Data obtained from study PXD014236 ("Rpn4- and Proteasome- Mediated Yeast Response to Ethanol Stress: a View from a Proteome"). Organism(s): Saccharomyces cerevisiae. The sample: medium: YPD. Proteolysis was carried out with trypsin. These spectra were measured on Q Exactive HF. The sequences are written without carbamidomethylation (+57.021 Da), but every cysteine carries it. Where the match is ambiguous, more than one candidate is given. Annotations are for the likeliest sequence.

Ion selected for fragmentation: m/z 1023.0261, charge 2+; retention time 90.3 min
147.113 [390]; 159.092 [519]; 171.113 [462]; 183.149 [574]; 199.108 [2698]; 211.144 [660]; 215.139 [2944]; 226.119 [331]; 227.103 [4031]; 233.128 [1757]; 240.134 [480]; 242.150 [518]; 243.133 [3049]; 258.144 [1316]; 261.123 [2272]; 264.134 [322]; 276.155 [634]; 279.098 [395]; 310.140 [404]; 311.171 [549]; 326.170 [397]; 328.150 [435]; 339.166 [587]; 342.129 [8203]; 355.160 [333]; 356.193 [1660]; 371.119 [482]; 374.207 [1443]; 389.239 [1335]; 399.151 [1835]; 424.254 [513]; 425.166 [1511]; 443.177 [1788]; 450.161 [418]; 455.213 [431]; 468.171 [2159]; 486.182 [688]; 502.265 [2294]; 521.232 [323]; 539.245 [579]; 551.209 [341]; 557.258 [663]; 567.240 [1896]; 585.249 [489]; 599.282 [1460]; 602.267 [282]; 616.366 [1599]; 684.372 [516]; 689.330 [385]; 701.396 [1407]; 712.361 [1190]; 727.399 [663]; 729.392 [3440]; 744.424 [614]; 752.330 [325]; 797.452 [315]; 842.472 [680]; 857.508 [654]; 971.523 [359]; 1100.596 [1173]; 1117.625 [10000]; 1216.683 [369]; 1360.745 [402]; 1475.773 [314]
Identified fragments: 147.113 (y1 +K); 276.155 (y2 +E); 389.239 (y3 +I); 616.366 (y5 +NL); 744.424 (y6 +Q); 857.508 (y7 +L); 1117.625 (y9 +PY); 1216.683 (y10 +V); 1360.745 (y12 +GS); 1475.773 (y13 +D); 243.133 (b2 +IE); 258.144 (y2-H2O); 727.399 (y6-NH3); 1100.596 (y9-NH3); 326.170 (b3-H2O); 215.139 (a2); 310.140 (ETP-H2O internal); 328.150 (ETP internal); 342.129 (PED internal); 356.193 (LQN internal); 374.207 (PYL internal); 399.151 (PEDG internal); 443.177 (TPED internal); 486.182 (PEDGS internal); 502.265 (PYLQ internal); 585.249 (PEDGSV internal); 729.392 (PYLQNL internal)
Possible peptides:
  IETPEDGSVPYLQNLIEK 99%
Modifications: none
Elemental formula: C91H145N21O32
Monoisotopic mass: 2044.0365 Da
Precursor error: +0.6 ppm
Bond coverage: 11 of 17
From protein: Heat shock protein 104 (HSP104, P31539)
Residues: 40-57
Taxon: Saccharomyces cerevisiae
Specificity: one end was not made by the enzyme
Residues whose order the peaks leave open: I1-E2, T3-E5, G7-S8, P10-Y11, N14-L15